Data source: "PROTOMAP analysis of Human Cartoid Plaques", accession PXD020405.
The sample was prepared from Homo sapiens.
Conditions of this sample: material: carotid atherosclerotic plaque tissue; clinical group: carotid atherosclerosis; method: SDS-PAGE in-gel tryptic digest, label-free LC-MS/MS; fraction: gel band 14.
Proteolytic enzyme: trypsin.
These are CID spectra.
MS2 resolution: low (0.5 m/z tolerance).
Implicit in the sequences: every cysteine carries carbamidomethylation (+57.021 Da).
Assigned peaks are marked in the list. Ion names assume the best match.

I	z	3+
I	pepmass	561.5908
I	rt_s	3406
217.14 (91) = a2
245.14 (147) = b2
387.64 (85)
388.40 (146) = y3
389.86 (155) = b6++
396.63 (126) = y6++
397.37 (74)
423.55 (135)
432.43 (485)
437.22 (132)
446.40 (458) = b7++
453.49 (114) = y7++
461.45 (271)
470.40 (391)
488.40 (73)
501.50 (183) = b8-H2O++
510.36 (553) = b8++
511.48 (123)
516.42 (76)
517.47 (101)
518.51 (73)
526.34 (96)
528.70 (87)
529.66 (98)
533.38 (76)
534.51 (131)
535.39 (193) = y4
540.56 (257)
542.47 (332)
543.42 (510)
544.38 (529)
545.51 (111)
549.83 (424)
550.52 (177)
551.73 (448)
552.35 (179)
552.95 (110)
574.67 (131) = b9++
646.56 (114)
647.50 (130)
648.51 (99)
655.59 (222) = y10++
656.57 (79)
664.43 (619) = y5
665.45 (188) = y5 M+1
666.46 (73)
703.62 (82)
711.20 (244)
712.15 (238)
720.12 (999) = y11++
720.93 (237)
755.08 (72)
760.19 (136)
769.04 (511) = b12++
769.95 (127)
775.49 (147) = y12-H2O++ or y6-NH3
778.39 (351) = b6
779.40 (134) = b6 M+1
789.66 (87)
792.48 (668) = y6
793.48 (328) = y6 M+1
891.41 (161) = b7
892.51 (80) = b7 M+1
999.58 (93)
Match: DEEKM[+15.9949]ELQEM[+15.9949]QLK
Estimated probability: 0.50
Alternative assignments: DEEKM[+15.9949]EIQEM[+15.9949]QLK (0.50)
The I/L forms fit the peaks equally well.
Neutral mass: 1681.751 Da